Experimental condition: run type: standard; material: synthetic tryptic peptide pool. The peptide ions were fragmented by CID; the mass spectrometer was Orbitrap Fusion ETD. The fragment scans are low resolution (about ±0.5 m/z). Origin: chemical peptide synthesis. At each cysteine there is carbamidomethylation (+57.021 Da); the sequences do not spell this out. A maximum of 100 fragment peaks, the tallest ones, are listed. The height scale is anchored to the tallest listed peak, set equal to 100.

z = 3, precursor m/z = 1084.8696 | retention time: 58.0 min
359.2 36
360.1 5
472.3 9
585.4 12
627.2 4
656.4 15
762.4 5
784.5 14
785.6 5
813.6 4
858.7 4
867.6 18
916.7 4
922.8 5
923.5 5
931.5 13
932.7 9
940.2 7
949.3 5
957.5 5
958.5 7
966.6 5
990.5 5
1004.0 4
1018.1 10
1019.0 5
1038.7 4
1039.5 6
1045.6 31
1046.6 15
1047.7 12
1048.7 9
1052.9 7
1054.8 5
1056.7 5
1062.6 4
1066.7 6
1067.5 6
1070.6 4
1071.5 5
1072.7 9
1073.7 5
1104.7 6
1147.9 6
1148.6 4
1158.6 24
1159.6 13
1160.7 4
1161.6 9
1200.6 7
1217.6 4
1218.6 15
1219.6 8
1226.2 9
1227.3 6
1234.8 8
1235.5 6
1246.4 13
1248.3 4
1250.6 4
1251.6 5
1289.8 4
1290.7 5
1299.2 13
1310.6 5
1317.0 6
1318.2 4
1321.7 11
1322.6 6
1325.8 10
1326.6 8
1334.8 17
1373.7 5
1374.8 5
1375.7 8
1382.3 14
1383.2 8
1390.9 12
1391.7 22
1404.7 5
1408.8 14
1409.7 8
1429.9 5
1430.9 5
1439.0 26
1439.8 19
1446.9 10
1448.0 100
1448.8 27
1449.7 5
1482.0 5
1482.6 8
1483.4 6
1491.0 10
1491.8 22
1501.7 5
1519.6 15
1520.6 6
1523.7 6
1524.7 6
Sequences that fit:
  EECSQKPVLFGEDPLDSYLNFQALISPR (confidence 0.99)
Chemical formula: C145H222N36O47S
Monoisotopic mass: 3251.5809 Da
Precursor mass error: +1.9 ppm
Intensity explained: 56%
Bonds covered: 18 of 27
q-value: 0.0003
Stretches of unproven order: E1-K6, P7-V8, G11-E12, P14-L15, P27-R28
Peak identities:
359.2,y3
472.3,y4
585.4,y5
656.4,y6
784.5,y7
931.5,y8
1045.6,y9
1158.6,y10
1321.7,y11
1408.8,y12
1523.7,y13
867.6,y15^2+
1018.1,y18^2+
1246.4,y22^2+
958.5,b8
1071.5,b9
1218.6,b10
1404.7,b12
1519.6,b13
966.6,b17^2+
1161.6,b20^2+
1299.2,b22^2+
1334.8,b23^2+
1448.0,b25^2+
1491.0,b26^2+
1200.6,b10-H2O
1501.7,b13-H2O
1226.2,b21-H2O^2+
1325.8,b23-H2O^2+
1382.3,b24-H2O^2+
360.1,y3 iso1
785.6,y7 iso1
932.7,y8 iso1
1046.6,y9 iso1
1159.6,y10 iso1
1219.6,b10 iso1
1322.6,y11 iso1
1409.7,y12 iso1
1520.6,b13 iso1
1524.7,y13 iso1